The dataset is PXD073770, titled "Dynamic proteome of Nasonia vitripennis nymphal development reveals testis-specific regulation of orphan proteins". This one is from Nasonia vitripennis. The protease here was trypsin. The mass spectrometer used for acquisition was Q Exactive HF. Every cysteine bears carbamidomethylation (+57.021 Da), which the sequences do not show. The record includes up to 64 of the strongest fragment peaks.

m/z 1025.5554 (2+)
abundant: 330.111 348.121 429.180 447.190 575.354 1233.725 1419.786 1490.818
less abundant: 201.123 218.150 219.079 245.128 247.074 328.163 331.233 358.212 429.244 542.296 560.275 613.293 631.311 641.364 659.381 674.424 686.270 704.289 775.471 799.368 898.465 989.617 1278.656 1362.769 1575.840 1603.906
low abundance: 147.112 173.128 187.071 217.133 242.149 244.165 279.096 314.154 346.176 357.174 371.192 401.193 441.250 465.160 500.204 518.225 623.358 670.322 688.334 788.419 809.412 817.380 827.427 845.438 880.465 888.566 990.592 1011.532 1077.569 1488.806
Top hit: DMTVIAGEPFTITVPFIAK - 99%
Mods: none; Error: +5.2 ppm; Share of listed intensity explained: 77%; Precursor neutral mass: 2049.096 Da; Residues whose order the peaks leave open: D1-M2, P9-I12, P15-F16
Ions assigned:
m/z 147.112: y_1
m/z 218.150: y_2
m/z 331.233: y_3
m/z 575.354: y_5
m/z 674.424: y_6
m/z 775.471: y_7
m/z 1233.725: y_11
m/z 1362.769: y_12
m/z 1419.786: y_13
m/z 1490.818: y_14
m/z 1603.906: y_15
m/z 247.074: b_2
m/z 348.121: b_3
m/z 447.190: b_4
m/z 560.275: b_5
m/z 631.311: b_6
m/z 688.334: b_7
m/z 817.380: b_8
m/z 201.123: y_2-NH3
m/z 330.111: b_3-H2O
m/z 429.180: b_4-H2O
m/z 670.322: b_7-H2O
m/z 799.368: b_8-H2O
m/z 219.079: a_2
m/z 187.071: internal GE
m/z 217.133: internal PF-CO
m/z 242.149: internal IAG
m/z 245.128: internal PF
m/z 328.163: internal PFT-H2O
m/z 346.176: internal PFT
m/z 358.212: internal PFI
m/z 371.192: internal IAGE